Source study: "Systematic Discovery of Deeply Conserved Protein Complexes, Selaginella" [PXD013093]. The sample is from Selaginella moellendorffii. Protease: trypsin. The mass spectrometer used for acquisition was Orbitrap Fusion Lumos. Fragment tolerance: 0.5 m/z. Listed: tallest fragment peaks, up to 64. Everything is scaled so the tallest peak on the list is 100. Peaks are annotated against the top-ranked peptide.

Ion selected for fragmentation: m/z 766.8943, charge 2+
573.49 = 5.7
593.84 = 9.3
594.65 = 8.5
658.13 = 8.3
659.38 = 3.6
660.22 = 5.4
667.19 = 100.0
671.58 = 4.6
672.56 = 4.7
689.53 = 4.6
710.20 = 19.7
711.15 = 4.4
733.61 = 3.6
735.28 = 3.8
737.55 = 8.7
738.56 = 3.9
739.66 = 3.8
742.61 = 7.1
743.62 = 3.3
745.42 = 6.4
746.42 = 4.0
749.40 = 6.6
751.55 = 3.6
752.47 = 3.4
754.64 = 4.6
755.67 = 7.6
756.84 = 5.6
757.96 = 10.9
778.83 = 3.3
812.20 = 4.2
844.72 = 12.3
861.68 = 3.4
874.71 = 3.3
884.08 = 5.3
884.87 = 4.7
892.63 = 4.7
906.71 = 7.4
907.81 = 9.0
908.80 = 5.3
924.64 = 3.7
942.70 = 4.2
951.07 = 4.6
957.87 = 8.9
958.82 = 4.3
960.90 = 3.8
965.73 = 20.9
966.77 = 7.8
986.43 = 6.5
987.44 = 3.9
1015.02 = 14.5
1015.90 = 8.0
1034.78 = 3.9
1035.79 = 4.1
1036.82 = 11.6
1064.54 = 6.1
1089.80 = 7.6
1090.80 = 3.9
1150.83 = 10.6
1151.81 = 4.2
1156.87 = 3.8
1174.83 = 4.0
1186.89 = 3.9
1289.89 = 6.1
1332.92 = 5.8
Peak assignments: 573.49: y(5) | 672.56: y(6) +V | 844.72: y(8) +AT | 957.87: y(9) +L | 1332.92: y(12) +PDY | 667.19: y(12)²⁺ | 689.53: b(6) | 861.68: b(8) +AT | 960.90: b(9) +V | 1174.83: b(11) +DV | 1289.89: b(12) +D | 755.67: y(7)-H2O | 658.13: y(12)-H2O²⁺ | 671.58: b(6)-H2O | 742.61: b(7)-H2O | 942.70: b(9)-H2O | 1156.87: b(11)-H2O | 757.96: prec-H2O²⁺ | 743.62: b(7)-H2O 13C | 958.82: y(9) 13C
Suggested sequence: SLPDYLATVDVDPK
Certainty: high
Modified residues: none
Share of listed intensity explained: 43%
Measured neutral mass: 1531.774 Da
Order not fixed by the main ion series: S1-L2, P3-Y5, A7-T8, D10-V11, P13-K14